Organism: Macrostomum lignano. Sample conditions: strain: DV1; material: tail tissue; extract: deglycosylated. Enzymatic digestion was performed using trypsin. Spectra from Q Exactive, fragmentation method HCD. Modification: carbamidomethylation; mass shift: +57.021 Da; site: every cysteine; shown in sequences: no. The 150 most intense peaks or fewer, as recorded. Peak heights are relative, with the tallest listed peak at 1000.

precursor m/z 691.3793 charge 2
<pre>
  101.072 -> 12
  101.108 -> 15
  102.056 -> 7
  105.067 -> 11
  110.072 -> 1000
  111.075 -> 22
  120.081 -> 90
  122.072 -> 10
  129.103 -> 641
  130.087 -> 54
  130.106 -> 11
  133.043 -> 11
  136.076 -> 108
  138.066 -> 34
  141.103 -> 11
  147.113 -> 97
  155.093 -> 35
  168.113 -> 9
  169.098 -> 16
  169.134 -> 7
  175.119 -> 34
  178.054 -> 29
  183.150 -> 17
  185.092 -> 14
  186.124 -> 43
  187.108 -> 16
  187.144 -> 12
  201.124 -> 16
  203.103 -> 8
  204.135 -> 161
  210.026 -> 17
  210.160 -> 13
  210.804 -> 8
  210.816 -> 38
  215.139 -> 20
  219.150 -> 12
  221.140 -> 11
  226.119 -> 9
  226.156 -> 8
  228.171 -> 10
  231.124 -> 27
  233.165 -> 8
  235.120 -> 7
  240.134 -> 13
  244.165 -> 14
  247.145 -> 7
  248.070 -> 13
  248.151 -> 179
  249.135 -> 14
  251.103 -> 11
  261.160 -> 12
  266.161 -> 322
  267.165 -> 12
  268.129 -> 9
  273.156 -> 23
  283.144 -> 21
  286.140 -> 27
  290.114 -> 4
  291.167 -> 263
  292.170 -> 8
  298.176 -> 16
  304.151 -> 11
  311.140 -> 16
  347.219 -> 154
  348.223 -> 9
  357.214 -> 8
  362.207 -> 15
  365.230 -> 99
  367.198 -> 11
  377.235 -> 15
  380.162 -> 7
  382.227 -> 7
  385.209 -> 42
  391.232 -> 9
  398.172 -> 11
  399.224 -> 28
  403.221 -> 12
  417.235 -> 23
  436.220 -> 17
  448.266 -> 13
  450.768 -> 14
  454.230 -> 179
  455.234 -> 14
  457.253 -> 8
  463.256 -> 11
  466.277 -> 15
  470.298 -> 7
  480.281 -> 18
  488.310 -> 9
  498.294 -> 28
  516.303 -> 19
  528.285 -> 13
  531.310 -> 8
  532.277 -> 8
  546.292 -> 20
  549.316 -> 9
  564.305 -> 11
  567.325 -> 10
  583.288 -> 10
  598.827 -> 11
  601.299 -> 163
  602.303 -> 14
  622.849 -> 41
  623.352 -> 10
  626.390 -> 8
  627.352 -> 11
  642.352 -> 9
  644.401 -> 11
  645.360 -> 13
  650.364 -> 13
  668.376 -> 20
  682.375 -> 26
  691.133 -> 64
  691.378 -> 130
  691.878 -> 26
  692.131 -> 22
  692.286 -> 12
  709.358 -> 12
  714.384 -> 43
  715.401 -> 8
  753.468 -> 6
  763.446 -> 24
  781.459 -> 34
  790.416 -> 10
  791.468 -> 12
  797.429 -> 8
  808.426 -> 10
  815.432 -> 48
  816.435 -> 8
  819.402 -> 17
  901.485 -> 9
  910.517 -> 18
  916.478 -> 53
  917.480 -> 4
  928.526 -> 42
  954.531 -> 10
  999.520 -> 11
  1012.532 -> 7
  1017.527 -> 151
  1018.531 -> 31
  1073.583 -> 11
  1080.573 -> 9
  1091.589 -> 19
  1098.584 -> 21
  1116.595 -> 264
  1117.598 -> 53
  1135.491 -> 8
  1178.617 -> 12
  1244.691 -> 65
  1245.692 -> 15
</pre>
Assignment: HKVTTTIFYSGK (confidence 99%)
Monoisotopic mass: 1380.7402 Da
Bonds covered: 11 of 11
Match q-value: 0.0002
Measured neutral mass: 1380.744 Da
Fragment ions:
101.108 → Imm-K
110.072 → Imm-H
111.075 → Imm-H isotope
120.081 → Imm-F
129.103 → y(1)-H2O
130.087 → y(1)-NH3
130.106 → y(1)-H2O isotope
136.076 → Imm-Y
147.113 → y(1)
185.092 → internal TT-H2O
186.124 → y(2)-H2O
187.108 → y(2)-NH3
187.144 → internal TI-CO
201.124 → internal VT
203.103 → internal TT
204.135 → y(2)
215.139 → internal TI
228.171 → internal KV
233.165 → internal IF-CO
248.151 → b(2)-H2O
249.135 → b(2)-NH3
251.103 → internal YS
261.160 → internal IF
266.161 → b(2)
267.165 → b(2) isotope
273.156 → y(3)-H2O
283.144 → internal FY-CO
286.140 → internal TTT-H2O
291.167 → y(3)
292.170 → y(3) isotope
304.151 → internal TTT
311.140 → internal FY
347.219 → b(3)-H2O
348.223 → b(3)-H2O isotope
362.207 → internal TIF
365.230 → b(3)
380.162 → internal FYS-H2O
382.227 → b(7)-H2O 2+
391.232 → b(7) 2+
398.172 → internal FYS
403.221 → internal VTTT
417.235 → internal TTTI
436.220 → y(4)-H2O
448.266 → b(4)-H2O
454.230 → y(4)
455.234 → y(4) isotope
463.256 → internal TTIF
466.277 → b(4)
549.316 → b(5)-H2O
567.325 → b(5)
583.288 → y(5)-H2O
601.299 → y(5)
602.303 → y(5) isotope
622.849 → y(11) 2+
623.352 → y(11) 2+ isotope
650.364 → b(6)-H2O
668.376 → b(6)
682.375 → precursor-H2O 2+
691.378 → precursor 2+
691.878 → precursor 2+ isotope
714.384 → y(6)
753.468 → a(7)
763.446 → b(7)-H2O
781.459 → b(7)
815.432 → y(7)
816.435 → y(7) isotope
910.517 → b(8)-H2O
916.478 → y(8)
917.480 → y(8) isotope
928.526 → b(8)
999.520 → y(9)-H2O
1017.527 → y(9)
1018.531 → y(9) isotope
1073.583 → b(9)-H2O
1091.589 → b(9)
1098.584 → y(10)-H2O
1116.595 → y(10)
1117.598 → y(10) isotope
1178.617 → b(10)
1244.691 → y(11)
1245.692 → y(11) isotope